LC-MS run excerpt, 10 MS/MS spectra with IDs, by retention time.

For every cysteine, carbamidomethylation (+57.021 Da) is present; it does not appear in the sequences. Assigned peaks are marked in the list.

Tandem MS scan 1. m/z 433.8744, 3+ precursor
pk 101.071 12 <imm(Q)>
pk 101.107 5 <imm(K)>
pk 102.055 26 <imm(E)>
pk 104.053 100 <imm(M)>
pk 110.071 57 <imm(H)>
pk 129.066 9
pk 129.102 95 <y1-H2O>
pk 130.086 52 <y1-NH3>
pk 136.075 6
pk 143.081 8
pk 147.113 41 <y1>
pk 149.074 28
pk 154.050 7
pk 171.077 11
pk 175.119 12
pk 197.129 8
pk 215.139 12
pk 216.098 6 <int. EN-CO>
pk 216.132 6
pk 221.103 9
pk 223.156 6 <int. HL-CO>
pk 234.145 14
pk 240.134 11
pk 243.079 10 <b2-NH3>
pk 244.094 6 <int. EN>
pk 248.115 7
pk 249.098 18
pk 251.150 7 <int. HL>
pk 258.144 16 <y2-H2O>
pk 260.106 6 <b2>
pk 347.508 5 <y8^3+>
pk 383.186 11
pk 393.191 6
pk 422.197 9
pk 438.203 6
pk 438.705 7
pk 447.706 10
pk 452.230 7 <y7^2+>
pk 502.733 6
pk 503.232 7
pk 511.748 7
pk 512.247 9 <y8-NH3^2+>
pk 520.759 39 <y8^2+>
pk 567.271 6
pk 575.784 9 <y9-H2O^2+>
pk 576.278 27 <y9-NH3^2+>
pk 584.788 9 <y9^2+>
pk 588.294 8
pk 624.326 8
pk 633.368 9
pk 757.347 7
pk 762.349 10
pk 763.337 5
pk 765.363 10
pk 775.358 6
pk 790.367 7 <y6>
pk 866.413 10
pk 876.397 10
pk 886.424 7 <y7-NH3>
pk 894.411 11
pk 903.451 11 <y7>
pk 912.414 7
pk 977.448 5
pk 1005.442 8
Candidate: MQHLRDENEK [0.99]
Molecular formula: C52H86N18O19S

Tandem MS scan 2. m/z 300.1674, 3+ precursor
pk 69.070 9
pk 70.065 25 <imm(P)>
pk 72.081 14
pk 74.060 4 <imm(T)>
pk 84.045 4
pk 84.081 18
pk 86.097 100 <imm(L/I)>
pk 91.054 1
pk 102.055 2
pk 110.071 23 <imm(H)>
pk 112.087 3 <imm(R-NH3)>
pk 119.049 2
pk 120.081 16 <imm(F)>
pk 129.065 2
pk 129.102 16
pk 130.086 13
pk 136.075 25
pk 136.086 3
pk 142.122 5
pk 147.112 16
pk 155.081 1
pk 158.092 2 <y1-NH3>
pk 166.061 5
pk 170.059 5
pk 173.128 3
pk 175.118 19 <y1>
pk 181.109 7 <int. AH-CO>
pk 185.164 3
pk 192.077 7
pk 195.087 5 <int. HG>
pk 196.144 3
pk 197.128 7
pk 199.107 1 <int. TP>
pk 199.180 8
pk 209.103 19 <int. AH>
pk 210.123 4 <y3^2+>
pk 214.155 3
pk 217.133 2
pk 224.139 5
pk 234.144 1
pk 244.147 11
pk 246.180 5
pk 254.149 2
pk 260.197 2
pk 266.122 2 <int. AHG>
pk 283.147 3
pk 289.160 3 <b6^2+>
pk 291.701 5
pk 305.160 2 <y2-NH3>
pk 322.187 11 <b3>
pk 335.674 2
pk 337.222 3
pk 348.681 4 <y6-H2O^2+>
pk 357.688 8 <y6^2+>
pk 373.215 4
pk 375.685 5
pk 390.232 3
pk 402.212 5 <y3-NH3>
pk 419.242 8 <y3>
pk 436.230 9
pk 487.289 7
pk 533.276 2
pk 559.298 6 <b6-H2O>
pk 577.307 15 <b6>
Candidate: IAHGTPFR [0.99]
Molecular formula: C41H63N13O10

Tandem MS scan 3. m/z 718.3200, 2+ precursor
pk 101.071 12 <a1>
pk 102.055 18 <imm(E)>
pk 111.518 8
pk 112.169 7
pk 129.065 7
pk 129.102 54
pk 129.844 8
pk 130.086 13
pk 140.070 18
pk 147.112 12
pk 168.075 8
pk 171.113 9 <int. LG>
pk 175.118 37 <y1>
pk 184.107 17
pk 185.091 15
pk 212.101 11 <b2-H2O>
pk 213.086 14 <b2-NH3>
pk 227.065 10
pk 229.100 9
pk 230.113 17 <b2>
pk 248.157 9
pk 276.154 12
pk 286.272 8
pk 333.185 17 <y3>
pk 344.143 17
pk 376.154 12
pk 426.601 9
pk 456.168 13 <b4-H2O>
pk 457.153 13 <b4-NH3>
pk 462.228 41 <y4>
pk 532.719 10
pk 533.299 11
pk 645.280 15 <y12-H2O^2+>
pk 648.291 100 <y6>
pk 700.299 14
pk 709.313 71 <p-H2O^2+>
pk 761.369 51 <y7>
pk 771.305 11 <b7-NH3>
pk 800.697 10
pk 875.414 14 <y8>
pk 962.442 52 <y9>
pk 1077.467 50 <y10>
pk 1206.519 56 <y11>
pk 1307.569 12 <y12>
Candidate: QTEDSNLGEEASR [0.99]
Molecular formula: C55H90N18O27

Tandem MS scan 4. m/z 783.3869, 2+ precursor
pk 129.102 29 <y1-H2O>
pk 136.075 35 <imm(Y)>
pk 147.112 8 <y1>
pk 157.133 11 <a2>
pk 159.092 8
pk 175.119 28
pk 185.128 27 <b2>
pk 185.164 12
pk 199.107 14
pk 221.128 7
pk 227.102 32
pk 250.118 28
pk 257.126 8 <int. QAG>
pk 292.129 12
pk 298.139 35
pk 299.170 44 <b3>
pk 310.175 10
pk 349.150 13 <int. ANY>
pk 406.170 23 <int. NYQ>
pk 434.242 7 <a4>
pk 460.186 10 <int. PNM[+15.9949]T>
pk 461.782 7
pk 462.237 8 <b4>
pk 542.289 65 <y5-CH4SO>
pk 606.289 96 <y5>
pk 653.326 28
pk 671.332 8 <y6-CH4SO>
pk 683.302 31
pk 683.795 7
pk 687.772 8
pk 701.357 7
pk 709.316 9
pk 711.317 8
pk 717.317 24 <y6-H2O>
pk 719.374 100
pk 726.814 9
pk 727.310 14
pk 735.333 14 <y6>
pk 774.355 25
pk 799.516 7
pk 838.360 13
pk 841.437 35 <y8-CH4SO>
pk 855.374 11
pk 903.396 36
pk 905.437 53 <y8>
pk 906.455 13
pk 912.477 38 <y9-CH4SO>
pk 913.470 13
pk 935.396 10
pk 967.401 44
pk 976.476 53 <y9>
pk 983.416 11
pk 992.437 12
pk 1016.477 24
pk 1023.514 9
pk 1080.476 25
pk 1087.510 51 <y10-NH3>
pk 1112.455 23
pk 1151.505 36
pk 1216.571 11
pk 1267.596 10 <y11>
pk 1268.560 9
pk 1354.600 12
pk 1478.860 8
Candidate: IANYQAGIEPNM[+15.9949]TK [0.99]
Molecular formula: C67H108N18O23S

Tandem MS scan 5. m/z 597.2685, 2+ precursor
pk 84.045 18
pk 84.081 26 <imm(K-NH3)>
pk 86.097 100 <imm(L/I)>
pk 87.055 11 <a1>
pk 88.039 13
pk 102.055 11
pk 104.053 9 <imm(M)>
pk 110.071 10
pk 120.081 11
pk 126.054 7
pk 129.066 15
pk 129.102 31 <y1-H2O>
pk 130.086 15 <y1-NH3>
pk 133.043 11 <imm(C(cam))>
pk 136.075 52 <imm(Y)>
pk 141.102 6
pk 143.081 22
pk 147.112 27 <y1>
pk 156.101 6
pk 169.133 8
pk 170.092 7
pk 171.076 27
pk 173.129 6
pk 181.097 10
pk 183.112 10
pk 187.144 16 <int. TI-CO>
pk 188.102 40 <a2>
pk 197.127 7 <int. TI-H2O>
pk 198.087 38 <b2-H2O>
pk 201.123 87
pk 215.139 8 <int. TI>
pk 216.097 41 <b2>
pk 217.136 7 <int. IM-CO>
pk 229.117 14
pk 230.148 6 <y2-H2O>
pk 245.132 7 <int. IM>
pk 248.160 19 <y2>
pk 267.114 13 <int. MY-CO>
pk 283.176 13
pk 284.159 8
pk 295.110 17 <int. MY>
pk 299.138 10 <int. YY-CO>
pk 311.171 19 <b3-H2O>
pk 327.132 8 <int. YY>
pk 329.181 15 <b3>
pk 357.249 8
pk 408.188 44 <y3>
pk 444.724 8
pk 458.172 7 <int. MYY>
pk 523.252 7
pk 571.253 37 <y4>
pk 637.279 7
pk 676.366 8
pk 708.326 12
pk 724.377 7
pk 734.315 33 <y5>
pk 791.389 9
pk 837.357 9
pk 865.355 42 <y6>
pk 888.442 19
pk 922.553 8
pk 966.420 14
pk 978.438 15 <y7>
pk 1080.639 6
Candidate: NTIMYYCTK [0.99]
Molecular formula: C52H80N12O16S2

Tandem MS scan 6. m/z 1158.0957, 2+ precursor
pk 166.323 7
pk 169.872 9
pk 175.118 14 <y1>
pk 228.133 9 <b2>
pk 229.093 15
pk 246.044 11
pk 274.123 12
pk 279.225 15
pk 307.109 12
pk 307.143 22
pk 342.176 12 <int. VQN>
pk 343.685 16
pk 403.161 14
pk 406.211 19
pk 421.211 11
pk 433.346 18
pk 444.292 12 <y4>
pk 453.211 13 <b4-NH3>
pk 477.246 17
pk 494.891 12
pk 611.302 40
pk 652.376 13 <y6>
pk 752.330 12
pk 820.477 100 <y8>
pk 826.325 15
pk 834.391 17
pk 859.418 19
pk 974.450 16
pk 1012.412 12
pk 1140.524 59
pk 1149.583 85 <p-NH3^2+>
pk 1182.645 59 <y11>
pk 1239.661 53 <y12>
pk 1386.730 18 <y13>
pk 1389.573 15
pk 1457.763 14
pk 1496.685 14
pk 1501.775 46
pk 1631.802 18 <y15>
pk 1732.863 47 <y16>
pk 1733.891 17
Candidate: QVQNITMNFGPQHPAAHGVLR [0.99]
Molecular formula: C101H159N33O28S

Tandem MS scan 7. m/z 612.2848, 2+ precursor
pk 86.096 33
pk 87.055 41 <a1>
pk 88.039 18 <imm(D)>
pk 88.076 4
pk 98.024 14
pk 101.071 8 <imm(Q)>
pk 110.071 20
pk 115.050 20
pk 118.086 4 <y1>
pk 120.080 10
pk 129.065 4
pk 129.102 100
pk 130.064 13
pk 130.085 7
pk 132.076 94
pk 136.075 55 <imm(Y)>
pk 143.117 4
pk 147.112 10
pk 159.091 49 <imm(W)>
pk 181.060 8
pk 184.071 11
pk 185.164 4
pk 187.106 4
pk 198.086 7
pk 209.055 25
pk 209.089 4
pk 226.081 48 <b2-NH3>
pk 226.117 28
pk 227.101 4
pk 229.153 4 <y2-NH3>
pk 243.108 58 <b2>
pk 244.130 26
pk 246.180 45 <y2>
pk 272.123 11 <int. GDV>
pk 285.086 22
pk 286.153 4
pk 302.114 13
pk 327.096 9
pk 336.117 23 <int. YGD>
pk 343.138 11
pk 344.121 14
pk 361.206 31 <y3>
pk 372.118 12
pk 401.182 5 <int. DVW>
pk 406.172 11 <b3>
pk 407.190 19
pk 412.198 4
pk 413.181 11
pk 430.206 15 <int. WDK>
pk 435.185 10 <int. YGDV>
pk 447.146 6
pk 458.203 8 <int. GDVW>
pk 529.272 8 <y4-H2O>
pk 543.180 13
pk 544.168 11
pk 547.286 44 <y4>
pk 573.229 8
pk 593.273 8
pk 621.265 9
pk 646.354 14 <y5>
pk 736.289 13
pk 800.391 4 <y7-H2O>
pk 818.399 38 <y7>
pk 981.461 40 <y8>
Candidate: NQYGDVWDKV [0.90]
Molecular formula: C55H78N14O18

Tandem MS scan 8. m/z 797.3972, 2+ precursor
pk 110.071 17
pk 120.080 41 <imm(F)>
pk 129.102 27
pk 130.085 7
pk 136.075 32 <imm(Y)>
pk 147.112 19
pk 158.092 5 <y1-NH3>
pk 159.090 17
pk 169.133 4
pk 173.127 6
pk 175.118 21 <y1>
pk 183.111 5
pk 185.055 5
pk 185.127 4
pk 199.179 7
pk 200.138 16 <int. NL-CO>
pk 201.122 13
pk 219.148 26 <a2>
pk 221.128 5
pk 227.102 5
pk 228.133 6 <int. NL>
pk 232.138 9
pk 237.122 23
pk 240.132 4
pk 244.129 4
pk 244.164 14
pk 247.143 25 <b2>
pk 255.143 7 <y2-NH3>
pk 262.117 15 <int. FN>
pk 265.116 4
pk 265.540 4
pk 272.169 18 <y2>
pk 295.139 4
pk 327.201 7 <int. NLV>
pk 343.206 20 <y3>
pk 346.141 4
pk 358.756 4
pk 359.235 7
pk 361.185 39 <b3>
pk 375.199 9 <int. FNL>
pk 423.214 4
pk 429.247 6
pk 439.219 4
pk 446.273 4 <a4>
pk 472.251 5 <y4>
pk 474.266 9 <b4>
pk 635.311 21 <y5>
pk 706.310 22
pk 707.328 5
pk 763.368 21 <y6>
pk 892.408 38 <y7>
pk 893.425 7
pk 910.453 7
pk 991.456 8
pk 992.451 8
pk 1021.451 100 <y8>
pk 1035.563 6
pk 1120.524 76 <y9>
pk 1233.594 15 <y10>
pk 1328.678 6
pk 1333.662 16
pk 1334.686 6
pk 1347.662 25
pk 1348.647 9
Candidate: VFNLVEEQYEAPR [0.99]
Molecular formula: C72H108N18O23

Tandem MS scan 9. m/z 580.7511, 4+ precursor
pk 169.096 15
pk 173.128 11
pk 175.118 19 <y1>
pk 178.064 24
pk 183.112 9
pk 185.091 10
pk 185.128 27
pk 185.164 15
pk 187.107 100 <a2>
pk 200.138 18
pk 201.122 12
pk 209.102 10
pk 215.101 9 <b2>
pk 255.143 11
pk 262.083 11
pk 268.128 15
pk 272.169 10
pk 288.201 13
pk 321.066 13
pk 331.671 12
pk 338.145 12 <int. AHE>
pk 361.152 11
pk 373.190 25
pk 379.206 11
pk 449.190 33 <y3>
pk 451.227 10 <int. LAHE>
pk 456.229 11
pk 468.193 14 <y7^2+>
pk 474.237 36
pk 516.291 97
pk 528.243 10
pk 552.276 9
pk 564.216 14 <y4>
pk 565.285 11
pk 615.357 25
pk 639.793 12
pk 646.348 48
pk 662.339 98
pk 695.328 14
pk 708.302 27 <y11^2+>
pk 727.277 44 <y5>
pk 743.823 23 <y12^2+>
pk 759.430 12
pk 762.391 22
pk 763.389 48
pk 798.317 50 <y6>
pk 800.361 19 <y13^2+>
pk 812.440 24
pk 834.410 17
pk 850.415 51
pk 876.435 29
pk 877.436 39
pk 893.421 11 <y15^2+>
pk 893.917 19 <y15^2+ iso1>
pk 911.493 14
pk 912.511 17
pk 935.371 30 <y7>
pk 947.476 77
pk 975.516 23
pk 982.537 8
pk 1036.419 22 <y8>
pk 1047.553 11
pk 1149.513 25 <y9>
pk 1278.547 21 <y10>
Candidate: DVCCSVLAHELTHAYDNCR [0.99]
Molecular formula: C94H146N30O33S3

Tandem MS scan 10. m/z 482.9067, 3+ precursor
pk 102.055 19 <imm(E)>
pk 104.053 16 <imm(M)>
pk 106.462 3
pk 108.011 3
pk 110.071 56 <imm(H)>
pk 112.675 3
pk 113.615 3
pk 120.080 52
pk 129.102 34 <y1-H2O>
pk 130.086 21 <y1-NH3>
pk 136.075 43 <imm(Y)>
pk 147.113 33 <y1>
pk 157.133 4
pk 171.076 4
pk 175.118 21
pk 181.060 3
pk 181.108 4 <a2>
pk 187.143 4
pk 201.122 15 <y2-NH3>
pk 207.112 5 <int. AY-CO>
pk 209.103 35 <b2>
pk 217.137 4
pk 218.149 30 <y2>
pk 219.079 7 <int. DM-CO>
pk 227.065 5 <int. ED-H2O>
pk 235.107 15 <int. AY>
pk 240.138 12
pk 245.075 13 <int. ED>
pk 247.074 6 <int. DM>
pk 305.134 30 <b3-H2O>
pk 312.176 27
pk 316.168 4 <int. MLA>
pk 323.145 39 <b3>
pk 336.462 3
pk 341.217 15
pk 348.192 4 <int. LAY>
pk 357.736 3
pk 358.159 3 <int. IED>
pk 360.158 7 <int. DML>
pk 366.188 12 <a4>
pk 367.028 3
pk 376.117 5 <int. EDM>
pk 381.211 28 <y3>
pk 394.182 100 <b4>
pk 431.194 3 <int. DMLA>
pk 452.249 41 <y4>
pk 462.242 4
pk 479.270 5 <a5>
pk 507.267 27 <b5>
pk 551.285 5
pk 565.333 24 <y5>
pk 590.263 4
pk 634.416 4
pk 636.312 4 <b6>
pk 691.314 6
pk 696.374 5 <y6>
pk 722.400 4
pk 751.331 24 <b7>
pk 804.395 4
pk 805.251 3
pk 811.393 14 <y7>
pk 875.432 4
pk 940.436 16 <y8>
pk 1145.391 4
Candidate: HANAIEDMLAYAK [0.99]
Molecular formula: C63H99N17O20S

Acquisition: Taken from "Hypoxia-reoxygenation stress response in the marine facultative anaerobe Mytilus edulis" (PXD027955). Sample source (organism): Mytilus edulis. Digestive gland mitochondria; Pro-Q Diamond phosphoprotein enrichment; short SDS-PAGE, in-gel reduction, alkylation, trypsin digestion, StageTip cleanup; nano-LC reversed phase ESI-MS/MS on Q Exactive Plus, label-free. Conditions of this sample: material: digestive gland mitochondria; extract: phosphoprotein enrichment; treatment: hypoxia-reoxygenation (10 min anoxia, 15 min reoxygenation). The digesting enzyme was trypsin.